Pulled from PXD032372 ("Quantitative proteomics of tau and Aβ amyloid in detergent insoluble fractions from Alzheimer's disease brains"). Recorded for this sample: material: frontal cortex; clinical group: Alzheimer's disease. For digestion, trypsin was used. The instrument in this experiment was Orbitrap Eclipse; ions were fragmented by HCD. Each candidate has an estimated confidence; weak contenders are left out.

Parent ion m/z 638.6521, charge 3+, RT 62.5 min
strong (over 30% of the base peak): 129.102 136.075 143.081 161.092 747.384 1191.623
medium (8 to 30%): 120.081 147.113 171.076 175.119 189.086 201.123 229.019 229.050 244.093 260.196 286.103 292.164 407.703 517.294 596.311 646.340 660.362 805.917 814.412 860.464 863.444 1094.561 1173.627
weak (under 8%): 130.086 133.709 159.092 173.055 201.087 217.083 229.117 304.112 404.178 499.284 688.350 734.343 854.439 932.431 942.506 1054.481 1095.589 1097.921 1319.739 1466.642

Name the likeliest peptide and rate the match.
STDGAYKPSFLTEQELK, probability 99%

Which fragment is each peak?
120.081 is immonium F; 129.102 is y1-H2O; 130.086 is y1-NH3; 136.075 is immonium Y; 147.113 is y1; 161.092 is a2; 171.076 is b2-H2O; 173.055 is int DG; 189.086 is b2; 217.083 is int TD; 244.093 is int DGA; 260.196 is y2; 286.103 is b3-H2O; 292.164 is int YK; 304.112 is b3; 499.284 is y4-H2O; 517.294 is y4; 596.311 is y10++; 646.340 is y5; 660.362 is y11++; 747.384 is y6; 805.917 is y14++; 854.439 is y15-H2O++; 860.464 is y7; 863.444 is y15++; 1054.481 is b10; 1094.561 is y9; 1173.627 is y10-H2O; 1191.623 is y10; 1319.739 is y11

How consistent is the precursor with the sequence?
Referenced to the computed m/z of 638.6546, the error is -3.8 ppm.

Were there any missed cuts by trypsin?
Missed sites: 0.

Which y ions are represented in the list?
y1, y2, y4, y5, y6, y7, y9, y10, y11, y14 and y15.

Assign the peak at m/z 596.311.
The m/z 596.311 peak is y10++, meaning the last 10 residues (PSFLTEQELK), charge 2+.